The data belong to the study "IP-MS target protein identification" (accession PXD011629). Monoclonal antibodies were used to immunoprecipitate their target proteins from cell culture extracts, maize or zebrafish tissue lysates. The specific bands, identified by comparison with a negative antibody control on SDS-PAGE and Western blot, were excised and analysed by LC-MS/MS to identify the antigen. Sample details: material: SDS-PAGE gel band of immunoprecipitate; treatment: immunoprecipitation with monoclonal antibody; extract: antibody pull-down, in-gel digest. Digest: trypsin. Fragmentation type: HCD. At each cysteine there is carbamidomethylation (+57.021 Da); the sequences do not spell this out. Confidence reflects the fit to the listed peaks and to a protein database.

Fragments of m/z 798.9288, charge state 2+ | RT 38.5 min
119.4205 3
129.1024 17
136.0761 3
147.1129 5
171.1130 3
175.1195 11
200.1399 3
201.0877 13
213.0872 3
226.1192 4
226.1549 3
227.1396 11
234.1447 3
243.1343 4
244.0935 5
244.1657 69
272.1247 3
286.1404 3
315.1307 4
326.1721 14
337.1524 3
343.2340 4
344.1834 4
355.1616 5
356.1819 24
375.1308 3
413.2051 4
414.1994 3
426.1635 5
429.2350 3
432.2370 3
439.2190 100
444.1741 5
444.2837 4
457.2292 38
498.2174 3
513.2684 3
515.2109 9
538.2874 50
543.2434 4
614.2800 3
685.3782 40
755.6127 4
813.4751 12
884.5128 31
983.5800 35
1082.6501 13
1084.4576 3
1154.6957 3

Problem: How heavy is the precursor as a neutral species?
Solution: Taking the proton mass 1.00728 off the m/z and then multiplying by 2 gives 1595.843 Da.

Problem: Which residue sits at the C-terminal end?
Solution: R (arginine).

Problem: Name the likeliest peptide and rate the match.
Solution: AEAGDAVVAKPGVWAR (near certain, 99%)

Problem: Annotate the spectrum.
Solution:
175.1195: y1
201.0877: b2
244.0935: int AGD
272.1247: b3
286.1404: int DAV
315.1307: int AGDA
426.1635: b5-H2O
432.2370: y3
444.1741: b5
515.2109: b6
614.2800: b7
685.3782: y6
813.4751: y7
884.5128: y8
983.5800: y9
1082.6501: y10